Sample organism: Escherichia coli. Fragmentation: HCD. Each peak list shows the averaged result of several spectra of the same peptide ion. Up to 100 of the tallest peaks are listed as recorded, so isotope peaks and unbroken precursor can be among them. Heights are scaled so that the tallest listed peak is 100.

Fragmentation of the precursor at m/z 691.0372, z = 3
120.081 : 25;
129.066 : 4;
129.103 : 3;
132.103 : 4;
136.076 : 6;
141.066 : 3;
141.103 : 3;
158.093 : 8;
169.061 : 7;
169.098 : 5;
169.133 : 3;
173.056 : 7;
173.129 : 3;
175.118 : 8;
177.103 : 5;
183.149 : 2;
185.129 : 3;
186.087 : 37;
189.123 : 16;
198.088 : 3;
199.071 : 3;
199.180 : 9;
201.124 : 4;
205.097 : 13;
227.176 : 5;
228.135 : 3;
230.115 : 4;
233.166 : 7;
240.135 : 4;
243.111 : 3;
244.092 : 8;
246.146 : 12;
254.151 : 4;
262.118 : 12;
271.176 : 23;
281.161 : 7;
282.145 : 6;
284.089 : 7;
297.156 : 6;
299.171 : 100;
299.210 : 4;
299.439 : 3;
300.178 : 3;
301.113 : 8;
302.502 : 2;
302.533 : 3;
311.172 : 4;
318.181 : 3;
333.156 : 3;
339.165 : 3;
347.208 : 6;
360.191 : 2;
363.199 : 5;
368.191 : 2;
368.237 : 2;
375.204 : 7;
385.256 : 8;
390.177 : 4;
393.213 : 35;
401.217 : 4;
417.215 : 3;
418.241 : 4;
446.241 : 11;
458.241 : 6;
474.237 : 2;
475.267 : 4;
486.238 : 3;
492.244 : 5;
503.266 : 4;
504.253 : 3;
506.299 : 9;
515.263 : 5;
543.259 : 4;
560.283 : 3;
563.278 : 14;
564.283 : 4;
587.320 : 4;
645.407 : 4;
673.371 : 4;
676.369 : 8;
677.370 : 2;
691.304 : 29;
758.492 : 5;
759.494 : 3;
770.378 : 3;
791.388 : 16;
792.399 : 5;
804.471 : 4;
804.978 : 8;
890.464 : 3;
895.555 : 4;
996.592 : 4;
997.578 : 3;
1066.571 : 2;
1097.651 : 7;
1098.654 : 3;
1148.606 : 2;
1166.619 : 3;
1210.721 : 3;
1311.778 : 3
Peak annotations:
y1 175.12
y3 385.26
y5 645.41
y6 758.49
y7 895.56
y8 996.59
y9 1097.65
y10 1210.72
y11 1311.78
y14²⁺ 804.47
b2 186.09
b3 301.11
y2-NH3 271.18
y3-NH3 368.24
b2-NH3 169.06
b3-NH3 284.09
a2 158.09
internal-PAQ 297.16
imm(F) 120.08
imm(Y) 136.08
y6 isotope 759.49
y9 isotope 1098.65
Best candidate: GQDYPAQTLTTHLFIPLR (very strong)
Explained intensity: 26%
Protein match: HTH-type transcriptional regulator MlrA (mlrA, P33358)
Protein positions: 108-125
Organism: Escherichia coli
Order taken from the database: G1-Q2, P5-Q7, F14-I15, P16-L17